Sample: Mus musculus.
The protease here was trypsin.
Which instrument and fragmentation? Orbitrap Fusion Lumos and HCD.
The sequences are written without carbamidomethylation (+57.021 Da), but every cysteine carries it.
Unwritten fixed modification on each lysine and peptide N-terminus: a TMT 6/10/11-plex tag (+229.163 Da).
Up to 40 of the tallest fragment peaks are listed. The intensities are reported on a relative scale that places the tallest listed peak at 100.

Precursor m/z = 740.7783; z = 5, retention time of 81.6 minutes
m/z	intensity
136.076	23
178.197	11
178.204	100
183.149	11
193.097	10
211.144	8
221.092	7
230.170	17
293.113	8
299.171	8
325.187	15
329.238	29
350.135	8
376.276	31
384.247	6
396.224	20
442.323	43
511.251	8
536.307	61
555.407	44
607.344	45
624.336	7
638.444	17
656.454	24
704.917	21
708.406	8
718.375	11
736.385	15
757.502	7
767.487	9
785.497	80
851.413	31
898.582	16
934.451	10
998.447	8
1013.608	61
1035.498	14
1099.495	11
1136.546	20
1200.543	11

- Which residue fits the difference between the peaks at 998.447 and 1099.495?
  gap=101.048; residue=threonine (T); residue mass=101.048

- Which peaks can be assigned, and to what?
  136.076  Y immonium
183.149  internal-PI-CO
193.097  internal-GY-CO
211.144  internal-PI
221.092  internal-GY
230.170  tag ion
293.113  internal-YE
299.171  internal-INA
325.187  internal-PIN
329.238  b(1)
350.135  internal-EGY
376.276  y(1)
396.224  internal-PINA
442.323  b(2)
536.307  y(2)
555.407  b(3)
607.344  y(3)
638.444  b(4)-H2O
656.454  b(4)
718.375  y(4)-H2O
736.385  y(4)
757.502  a(5)
767.487  b(5)-H2O
785.497  b(5)
851.413  y(5)
898.582  b(6)
934.451  y(6)-CH4SO
998.447  y(6)
1013.608  b(7)
1035.498  y(7)-CH4SO
1099.495  y(7)
1136.546  y(8)-CH4SO
1200.543  y(8)

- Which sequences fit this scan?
  VIITEIDPINALQAAMEGYEVTTM(ox)DEACK, firm, 99%